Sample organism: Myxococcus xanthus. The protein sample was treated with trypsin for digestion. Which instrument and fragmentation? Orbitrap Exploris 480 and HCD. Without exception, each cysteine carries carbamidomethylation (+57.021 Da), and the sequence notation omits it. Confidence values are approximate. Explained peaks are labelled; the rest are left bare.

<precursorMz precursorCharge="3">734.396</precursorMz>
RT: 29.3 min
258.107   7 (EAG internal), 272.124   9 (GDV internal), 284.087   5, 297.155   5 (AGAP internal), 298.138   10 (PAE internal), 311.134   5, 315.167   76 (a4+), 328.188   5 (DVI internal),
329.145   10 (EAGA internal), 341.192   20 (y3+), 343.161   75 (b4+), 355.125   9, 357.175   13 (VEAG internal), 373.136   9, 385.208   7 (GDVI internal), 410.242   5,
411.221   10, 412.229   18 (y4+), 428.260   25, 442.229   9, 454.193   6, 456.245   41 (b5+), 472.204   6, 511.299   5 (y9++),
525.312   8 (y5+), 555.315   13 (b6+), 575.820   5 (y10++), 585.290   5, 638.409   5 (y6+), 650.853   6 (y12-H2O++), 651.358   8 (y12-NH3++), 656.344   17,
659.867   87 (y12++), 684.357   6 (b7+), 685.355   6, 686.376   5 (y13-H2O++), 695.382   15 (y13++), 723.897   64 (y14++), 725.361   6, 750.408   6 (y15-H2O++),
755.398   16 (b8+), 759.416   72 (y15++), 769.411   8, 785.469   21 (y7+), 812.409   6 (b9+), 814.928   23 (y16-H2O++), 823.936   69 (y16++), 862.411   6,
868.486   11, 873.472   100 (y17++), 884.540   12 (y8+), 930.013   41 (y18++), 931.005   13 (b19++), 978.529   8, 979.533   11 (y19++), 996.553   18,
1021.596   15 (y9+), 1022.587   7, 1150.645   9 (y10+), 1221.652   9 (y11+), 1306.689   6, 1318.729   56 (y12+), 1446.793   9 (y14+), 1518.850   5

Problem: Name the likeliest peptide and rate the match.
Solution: AGDVIVEAGAPAEHVFLLAHGK [almost certain]

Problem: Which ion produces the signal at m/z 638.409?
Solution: Ion y6+ is the peak at m/z 638.409: the last 6 residues (LLAHGK), charge 1+.

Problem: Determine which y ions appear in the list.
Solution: y3, y4, y5, y6, y7, y8, y9, y10, y11, y12, y13, y14, y15, y16, y17, y18 and y19.

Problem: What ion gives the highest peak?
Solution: m/z 873.472 is y17++: the last 17 residues (VEAGAPAEHVFLLAHGK), charge 2+.

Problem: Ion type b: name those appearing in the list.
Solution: b4, b5, b6, b7, b8, b9 and b19.